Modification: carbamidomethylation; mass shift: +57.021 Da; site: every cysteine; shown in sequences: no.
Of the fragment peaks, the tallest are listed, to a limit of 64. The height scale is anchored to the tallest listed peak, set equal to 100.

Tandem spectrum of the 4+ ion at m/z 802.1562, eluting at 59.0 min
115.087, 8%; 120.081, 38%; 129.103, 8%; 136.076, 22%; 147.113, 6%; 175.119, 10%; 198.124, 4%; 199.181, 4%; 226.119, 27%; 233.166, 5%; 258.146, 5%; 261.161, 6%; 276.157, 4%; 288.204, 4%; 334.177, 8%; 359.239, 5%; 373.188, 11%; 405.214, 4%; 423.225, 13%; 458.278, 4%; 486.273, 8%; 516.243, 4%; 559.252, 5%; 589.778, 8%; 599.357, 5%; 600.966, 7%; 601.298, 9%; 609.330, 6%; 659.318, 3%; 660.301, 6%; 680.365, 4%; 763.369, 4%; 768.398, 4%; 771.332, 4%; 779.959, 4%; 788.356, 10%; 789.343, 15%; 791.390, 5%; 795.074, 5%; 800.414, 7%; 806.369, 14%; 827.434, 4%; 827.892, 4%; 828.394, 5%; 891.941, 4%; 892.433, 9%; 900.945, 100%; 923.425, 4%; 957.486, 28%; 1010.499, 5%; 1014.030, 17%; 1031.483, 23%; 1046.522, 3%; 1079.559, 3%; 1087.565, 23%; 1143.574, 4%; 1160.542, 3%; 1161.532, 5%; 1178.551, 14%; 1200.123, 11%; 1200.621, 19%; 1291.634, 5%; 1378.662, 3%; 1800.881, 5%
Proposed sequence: LGYAGNTEPQFIIPSCIAIKESAKVGDQAQ [90%]
PTMs: only the fixed ones; Calculated monoisotopic mass: 3204.6125 Da; Bonds covered: 8 of 29; Source protein: Actin-related protein 3 (ACTR3, P61158); Organism: Homo sapiens
Fragment assignments: immonium F 120.081, immonium Y 136.076, b3 334.177, internal PQF 373.188, b4 405.214, internal PQFI 486.273, b6-NH3 559.252, internal PQFII 599.357, b7-H2O 659.318, b7-NH3 660.301, y21(3+) 768.398, b8-H2O 788.356, b8-NH3 789.343, y15-H2O(2+) 800.414, b8 806.369, b10 1031.483, y20-NH3(2+) 1079.559, b20(2+) 1087.565, y11-NH3 1143.574, b11-H2O 1160.542, b11-NH3 1161.532, b11 1178.551, y22(2+) 1200.621, b12 1291.634

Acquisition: In terms of species, the sample is from Homo sapiens. Fragmentation: HCD.